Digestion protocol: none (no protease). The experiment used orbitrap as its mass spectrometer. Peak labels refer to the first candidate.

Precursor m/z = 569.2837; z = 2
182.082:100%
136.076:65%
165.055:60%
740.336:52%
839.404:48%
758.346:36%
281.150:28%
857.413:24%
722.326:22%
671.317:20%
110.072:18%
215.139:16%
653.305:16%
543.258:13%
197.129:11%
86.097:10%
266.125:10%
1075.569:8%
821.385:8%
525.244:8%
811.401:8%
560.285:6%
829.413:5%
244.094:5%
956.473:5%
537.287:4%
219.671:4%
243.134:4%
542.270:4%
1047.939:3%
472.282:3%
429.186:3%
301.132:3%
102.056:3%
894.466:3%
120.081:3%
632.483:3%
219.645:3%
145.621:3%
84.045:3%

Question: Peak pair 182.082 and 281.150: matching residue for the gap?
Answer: Here the gap is 99.068, a match for valine (V) with its residue mass of 99.068.

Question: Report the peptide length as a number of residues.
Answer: It has 9 residues.

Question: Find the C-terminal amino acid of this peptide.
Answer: Y, that is, tyrosine.

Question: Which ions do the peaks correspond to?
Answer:
84.045 → imm E-H2O
86.097 → imm L/I
102.056 → a1
110.072 → imm H
136.076 → imm Y
182.082 → y1
215.139 → a2
243.134 → b2
266.125 → HQ internal
281.150 → y2
301.132 → YH internal
429.186 → YHQ internal
525.244 → b4-H2O
542.270 → LYHQ internal
543.258 → b4
560.285 → p-H2O²⁺
653.305 → b5-H2O
671.317 → b5
740.336 → b6-H2O
758.346 → b6
839.404 → b7-H2O
857.413 → b7
956.473 → b8

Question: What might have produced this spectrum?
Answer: ELYHQSVVY
Confidence in the match: almost certain

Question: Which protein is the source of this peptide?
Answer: TELO2-interacting protein 1 homolog (TTI1, O43156), residues 510 to 518.

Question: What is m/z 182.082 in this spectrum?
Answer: That peak, m/z 182.082, is y1: the last residue (Y), charge 1+.